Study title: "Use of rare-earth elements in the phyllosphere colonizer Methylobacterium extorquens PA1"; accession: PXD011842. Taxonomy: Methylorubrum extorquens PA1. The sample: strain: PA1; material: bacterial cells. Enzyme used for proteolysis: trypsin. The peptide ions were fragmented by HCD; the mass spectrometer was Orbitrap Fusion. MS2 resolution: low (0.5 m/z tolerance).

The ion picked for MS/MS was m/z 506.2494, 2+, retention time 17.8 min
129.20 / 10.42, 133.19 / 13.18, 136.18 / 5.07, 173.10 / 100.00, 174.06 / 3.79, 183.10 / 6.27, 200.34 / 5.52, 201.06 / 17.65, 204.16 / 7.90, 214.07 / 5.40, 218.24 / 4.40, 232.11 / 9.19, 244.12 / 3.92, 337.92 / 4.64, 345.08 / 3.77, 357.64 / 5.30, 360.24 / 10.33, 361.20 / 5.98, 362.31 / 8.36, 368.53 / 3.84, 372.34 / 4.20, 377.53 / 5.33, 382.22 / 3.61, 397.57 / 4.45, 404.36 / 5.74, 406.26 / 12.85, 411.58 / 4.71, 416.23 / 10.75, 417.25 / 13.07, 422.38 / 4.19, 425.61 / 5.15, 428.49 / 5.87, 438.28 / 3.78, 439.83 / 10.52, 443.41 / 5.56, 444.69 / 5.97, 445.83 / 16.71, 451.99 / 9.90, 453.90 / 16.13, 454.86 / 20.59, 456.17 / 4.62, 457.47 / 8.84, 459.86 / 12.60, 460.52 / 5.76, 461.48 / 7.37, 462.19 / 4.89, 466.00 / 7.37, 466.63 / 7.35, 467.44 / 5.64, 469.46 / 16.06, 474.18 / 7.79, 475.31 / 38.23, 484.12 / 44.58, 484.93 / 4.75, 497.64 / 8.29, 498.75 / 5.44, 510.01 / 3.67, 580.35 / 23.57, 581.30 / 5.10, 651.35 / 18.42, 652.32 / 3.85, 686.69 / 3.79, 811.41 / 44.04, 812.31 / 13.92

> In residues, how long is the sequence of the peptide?
Peptide length = 10 residues.

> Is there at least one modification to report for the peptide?
Affirmative: carbamidomethylation on C3.

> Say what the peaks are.
y2 +AK: 218.24
y4 +AA: 360.24
y5 +G: 417.25
y6 +Y: 580.35
y7 +A: 651.35
y8 +C(cam): 811.41
y8²⁺: 406.26
b2 +TV: 201.06
b3 +C(cam): 361.20
b6 +AYG: 652.32
y1-H2O: 129.20
b2-H2O: 183.10
a2: 173.10
imm. Y: 136.18
y6 isotope: 581.30
y8 isotope: 812.31

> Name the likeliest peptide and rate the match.
TVC(cam)AYGAAAK
Est. probability: 0.99

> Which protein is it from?
Class I SAM-dependent methyltransferase (KEC54_04235, A0AAX3WH51), residues 314 to 323 (not unique: other genes encoding it, 2).

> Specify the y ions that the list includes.
y2, y4, y5, y6, y7 and y8.